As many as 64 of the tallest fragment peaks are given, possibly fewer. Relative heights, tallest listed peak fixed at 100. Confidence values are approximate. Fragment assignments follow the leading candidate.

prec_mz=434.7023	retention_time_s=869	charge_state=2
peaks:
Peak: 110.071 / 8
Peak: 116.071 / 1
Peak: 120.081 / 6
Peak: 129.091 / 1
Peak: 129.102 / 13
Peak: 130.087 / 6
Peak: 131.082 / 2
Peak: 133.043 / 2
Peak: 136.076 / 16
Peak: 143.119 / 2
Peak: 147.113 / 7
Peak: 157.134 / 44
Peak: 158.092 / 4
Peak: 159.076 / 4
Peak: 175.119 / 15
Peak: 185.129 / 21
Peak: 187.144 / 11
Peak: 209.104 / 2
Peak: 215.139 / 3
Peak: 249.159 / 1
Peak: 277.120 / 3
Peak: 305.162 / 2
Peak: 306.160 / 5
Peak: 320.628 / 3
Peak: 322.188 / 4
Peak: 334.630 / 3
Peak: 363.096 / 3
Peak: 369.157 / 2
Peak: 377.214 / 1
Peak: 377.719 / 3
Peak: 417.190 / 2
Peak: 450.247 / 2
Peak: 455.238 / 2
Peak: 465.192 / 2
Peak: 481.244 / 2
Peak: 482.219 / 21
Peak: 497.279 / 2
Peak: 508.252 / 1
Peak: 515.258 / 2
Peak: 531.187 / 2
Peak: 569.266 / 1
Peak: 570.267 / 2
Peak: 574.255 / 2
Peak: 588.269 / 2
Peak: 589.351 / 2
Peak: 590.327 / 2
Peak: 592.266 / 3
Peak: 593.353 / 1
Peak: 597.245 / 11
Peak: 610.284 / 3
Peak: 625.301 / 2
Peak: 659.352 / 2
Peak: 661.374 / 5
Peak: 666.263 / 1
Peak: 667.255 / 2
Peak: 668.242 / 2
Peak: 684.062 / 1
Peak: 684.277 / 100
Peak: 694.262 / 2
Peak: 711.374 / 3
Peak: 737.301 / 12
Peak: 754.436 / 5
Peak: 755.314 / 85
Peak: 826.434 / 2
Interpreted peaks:
175.119 → y1
322.188 → y2
482.219 → y3
597.245 → y4
684.277 → y5
755.314 → y6
185.129 → b2
158.092 → y1-NH3
305.162 → y2-NH3
465.192 → y3-NH3
666.263 → y5-H2O
667.255 → y5-NH3
737.301 → y6-H2O
369.157 → y6-H2O(2+)
157.134 → a2
131.082 → int(AS-CO)
159.076 → int(AS)
363.096 → int(SDC[+57.0215])
120.081 → immonium F
133.043 → immonium C(cam)
Call: IASDC[+57.0215]FR, confident, 99%
Calculated monoisotopic mass: 867.3909 Da | Matched intensity: 70% | Cleavages seen: 6 of 6 | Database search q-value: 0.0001 | Residues whose order the peaks leave open: none

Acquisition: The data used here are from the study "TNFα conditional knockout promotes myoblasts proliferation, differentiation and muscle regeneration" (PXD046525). Taxonomy: Mus musculus. Experimental condition: material: primary myoblasts; genotype: floxed control (Tnf flox); time: 2 days differentiation; extract: nuclear protein fraction. The protease used was trypsin. Instrument = Orbitrap Exploris 480; fragmentation = HCD.